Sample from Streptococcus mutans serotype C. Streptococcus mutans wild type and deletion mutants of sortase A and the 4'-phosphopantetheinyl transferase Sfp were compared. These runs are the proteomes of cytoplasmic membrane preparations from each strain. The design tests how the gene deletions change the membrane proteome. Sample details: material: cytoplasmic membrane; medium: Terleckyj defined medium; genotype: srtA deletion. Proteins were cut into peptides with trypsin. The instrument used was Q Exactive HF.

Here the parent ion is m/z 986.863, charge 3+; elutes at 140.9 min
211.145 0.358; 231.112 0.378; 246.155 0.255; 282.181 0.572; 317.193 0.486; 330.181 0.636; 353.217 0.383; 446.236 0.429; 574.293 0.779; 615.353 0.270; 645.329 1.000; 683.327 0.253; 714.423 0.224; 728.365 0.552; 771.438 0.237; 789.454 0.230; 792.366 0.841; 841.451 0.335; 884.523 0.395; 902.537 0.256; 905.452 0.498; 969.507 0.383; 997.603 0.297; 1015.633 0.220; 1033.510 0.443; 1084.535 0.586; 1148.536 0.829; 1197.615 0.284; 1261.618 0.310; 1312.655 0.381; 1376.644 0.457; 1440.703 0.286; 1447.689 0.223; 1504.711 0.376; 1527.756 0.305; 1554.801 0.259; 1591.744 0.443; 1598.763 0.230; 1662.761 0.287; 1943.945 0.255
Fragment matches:
y(2): 246.155
y(3): 317.193
y(4): 446.236
y(6): 574.293
y(7): 645.329
y(8): 792.366
y(9): 905.452
y(10): 1033.510
y(11): 1148.536
y(12): 1261.618
y(13): 1376.644
y(14): 1447.689
y(15): 1504.711
y(16): 1591.744
y(17): 1662.761
y(20): 1943.945
b(8): 789.454
b(9): 902.537
b(10): 1015.633
y(8)-CH4SO: 728.365
y(9)-CH4SO: 841.451
y(10)-CH4SO: 969.507
y(11)-CH4SO: 1084.535
y(12)-CH4SO: 1197.615
y(13)-CH4SO: 1312.655
y(15)-CH4SO: 1440.703
b(2)-H2O: 231.112
b(3)-H2O: 330.181
b(6)-H2O: 615.353
b(7)-H2O: 714.423
b(8)-H2O: 771.438
b(9)-H2O: 884.523
b(10)-H2O: 997.603
int LP: 211.145
int PIA: 282.181
int PIAA: 353.217
First choice: FTVLTAVGLLPIAASGADLDQLM[+15.9949]AGAEAAR
P(correct): 99%
Bond coverage: 18 of 29
From protein: Glucose-6-phosphate isomerase (pgi, Q9X670)
Location: 209-238
Organism: Streptococcus mutans
Precursor neutral mass: 2957.567 Da
Residues the ladder does not order: F1-G8, P11-A13, G25-A26, A29-R30